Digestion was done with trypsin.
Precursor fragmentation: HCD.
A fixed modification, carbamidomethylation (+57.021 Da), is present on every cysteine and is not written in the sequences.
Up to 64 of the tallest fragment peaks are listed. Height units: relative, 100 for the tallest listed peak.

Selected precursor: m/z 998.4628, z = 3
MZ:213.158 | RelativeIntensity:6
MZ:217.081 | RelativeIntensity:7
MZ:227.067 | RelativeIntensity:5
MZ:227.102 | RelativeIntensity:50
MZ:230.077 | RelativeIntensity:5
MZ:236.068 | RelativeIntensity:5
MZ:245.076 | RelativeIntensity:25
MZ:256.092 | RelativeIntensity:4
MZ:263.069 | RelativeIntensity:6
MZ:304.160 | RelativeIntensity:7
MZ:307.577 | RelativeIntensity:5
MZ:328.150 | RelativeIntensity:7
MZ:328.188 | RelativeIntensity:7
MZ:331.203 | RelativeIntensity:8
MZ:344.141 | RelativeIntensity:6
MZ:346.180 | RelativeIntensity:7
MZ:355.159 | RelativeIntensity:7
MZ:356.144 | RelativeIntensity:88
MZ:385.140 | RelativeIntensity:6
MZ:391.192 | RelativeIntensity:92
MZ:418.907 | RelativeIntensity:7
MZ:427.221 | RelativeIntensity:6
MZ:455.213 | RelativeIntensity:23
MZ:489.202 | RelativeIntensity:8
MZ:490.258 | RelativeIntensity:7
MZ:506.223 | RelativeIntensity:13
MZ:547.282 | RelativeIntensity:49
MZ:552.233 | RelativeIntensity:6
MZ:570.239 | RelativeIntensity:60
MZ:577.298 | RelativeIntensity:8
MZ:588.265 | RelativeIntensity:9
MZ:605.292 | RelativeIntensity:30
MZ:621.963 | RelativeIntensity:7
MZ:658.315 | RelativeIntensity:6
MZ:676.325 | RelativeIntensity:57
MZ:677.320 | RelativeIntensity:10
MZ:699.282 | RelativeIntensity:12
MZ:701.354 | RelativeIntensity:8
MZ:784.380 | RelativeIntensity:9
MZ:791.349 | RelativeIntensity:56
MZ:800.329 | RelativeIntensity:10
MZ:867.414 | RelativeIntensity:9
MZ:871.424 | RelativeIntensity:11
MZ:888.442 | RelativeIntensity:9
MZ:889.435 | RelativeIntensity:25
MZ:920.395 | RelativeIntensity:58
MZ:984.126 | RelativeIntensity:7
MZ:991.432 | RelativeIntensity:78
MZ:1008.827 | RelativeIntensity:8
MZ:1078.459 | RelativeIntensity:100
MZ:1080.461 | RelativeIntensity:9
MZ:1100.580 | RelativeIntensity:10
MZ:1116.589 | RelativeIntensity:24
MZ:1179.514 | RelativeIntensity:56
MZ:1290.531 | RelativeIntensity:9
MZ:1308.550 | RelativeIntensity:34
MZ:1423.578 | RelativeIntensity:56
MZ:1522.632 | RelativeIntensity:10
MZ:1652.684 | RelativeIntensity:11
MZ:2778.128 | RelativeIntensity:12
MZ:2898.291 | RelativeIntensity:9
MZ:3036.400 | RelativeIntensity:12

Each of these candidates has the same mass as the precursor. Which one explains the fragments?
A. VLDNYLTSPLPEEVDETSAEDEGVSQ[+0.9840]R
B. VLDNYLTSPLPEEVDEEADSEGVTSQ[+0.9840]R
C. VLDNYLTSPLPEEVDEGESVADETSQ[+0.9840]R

VLDNYLTSPLPEEVDETSAEDEGVSQ[+0.9840]R, labeled A. Series b and y, matched ions: 17 for A, 10 for B and 10 for C.

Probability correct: 0.99
Identified fragments: y2 304.160, y3 391.192, y4 490.258, y5 547.282, y6 676.325, y7 791.349, y8 920.395, y9 991.432, y10 1078.459, y11 1179.514, y12 1308.550, y13 1423.578, y14 1522.632, b2 213.158, b3 328.188, b5 605.292, b10 1116.589, y6-H2O 658.315, y12-H2O 1290.531, b5-NH3 588.265, b6-NH3 701.354, b8-H2O 888.442, b8-NH3 889.435, a5 577.298, internal SQ[+0.9840] 217.081, internal DE-H2O 227.067, internal PE 227.102, internal DN 230.077, internal DE 245.076, internal EVD 344.141, internal PEE 356.144, internal PEEV 455.213, internal LDNY 506.223, internal PEEVD 570.239, internal PEEVDE 699.282